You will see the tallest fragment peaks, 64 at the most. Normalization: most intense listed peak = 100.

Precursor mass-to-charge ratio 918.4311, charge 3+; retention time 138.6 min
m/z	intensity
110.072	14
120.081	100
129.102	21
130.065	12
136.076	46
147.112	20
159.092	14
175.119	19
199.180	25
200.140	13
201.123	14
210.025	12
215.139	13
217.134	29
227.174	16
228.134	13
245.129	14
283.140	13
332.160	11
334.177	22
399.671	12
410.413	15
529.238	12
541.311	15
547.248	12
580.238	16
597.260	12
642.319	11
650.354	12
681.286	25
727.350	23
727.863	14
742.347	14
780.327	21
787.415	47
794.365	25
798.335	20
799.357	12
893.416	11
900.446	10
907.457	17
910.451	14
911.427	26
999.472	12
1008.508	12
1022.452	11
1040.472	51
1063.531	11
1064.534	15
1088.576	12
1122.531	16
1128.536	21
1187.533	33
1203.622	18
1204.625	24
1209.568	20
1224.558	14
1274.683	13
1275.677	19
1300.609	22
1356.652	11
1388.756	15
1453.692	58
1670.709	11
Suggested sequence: GHTDSVNSIEFLPFSNTLLTC[Carbamidomethyl]SADK - 90%
Elemental formula: C119H185N31O42S
Calculated monoisotopic mass: 2752.3014 Da
Error: -10.9 ppm
Backbone bonds with an ion: 15 of 24
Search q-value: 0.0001
Precursor neutral mass: 2752.271 Da
What each peak is: immonium H at 110.072; immonium F at 120.081; y1-18 at 129.102; y1 at 147.112; int(LL-28) at 199.180; int(SI) at 201.123; int(TL) at 215.139; int(PF-28) at 217.134; int(LL) at 227.174; int(PF) at 245.129; int(PFS) at 332.160; b8(2+) at 399.671; int(PFSNT) at 547.248; y5 at 580.238; b6 at 597.260; y6 at 681.286; y13(2+) at 727.350; b8-18 at 780.327; y7 at 794.365; b8 at 798.335; b9-18 at 893.416; y8 at 907.457; b9 at 911.427; y9 at 1008.508; b10-18 at 1022.452; b10 at 1040.472; y10 at 1122.531; b11 at 1187.533; y11 at 1209.568; b12 at 1300.609; y12 at 1356.652; y13 at 1453.692

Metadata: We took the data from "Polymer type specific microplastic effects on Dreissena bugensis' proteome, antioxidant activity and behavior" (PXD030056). The specimen is from Dreissena rostriformis bugensis. Sample conditions: material: digestive gland. Digestion: trypsin. These spectra were measured on Q Exactive HF-X.